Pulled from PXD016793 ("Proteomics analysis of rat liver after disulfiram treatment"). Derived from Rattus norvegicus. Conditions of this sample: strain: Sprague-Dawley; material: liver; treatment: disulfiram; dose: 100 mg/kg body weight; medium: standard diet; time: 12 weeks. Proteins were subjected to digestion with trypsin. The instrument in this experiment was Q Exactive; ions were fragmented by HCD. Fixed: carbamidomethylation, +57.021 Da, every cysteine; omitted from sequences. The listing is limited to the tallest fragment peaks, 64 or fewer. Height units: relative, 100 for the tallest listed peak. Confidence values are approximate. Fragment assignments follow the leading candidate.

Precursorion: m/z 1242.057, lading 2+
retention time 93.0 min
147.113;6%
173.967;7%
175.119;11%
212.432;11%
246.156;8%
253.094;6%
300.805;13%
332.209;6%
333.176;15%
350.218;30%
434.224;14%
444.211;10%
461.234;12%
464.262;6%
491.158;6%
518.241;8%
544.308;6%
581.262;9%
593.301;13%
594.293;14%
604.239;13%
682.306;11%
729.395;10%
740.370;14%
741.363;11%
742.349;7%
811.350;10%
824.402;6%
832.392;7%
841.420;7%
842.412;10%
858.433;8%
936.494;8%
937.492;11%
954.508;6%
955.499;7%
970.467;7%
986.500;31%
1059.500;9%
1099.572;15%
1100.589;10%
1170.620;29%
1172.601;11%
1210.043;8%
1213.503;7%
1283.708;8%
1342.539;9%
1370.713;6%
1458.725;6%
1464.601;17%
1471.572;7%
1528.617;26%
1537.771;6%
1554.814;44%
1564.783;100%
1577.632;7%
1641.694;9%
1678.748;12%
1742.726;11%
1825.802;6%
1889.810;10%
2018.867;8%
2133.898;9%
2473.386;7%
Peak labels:
y1 +K	147.113
y3 +GE	333.176
y4 +T	434.224
y5 +M(ox)	581.262
y6 +T	682.306
y7 +E	811.350
y10 +CEL	1213.503
y11 +E	1342.539
y13 +GE	1528.617
y14 +L	1641.694
y15 +T	1742.726
y16 +F	1889.810
y17 +E	2018.867
b3 +VIH	350.218
b4 +N	464.262
b5 +E	593.301
b6 +F	740.370
b7 +T	841.420
b8 +L	954.508
y15-CH4SO	1678.748
y16-CH4SO	1825.802
b3-H2O	332.209
b7-NH3	824.402
b8-H2O	936.494
b8-H2O isotope	937.492
Assignment: VIHNEFTLGEECELETM(ox)TGEK selected as M+1 (probable, 90%)
Mods: oxidation on M17
Calculated mass: 2481.1040 Da
Matched intensity: 34%
Source protein: Fatty acid-binding protein, liver (Fabp1, P02692)
Position in protein: 58-78
Organism: Rattus norvegicus
Measured neutral mass: 2482.099 Da (M+1 peak)